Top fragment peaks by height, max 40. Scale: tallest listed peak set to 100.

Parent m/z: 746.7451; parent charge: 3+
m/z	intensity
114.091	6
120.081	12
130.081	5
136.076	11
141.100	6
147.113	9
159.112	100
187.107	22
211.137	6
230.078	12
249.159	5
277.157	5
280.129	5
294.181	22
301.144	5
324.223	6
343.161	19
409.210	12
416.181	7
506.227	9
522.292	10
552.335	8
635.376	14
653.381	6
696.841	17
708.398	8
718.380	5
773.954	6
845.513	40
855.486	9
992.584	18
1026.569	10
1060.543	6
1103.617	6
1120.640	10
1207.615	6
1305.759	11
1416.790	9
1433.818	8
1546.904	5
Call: SVNDLYIQK(cam)QFPILLDFK
Certainty: fairly high, 90%
Other possibilities: none in contention
Modified residues: carbamidomethylation on K9; Molecular formula: C106H164N24O29; Source protein: Heparin cofactor 2 (SERPIND1, P05546); Residues: 220-237; Precursor neutral mass: 2237.213 Da; Stretches of unproven order: S1-V2, N3-D4, P12-I13
Ion assignments: immonium F at 120.081, immonium Y at 136.076, y1 at 147.113, a2 at 159.112, b2 at 187.107, int ND at 230.078, y2-NH3 at 277.157, y2 at 294.181, int NDL at 343.161, y3 at 409.210, b4 at 416.181, int NDLY at 506.227, y4 at 522.292, y5 at 635.376, y10++ at 653.381, y12++ at 773.954, y7 at 845.513, y13++ at 855.486, y8 at 992.584, y16++ at 1026.569, y9-NH3 at 1103.617, y9 at 1120.640, y10 at 1305.759, y11-NH3 at 1416.790, y11 at 1433.818, y12 at 1546.904

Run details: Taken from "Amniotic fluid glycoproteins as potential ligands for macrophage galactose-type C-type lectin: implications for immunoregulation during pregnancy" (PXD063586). organism=Homo sapiens. The sample: material: amniotic fluid. Digestion enzyme: trypsin. Spectrometer: Orbitrap Exploris 480.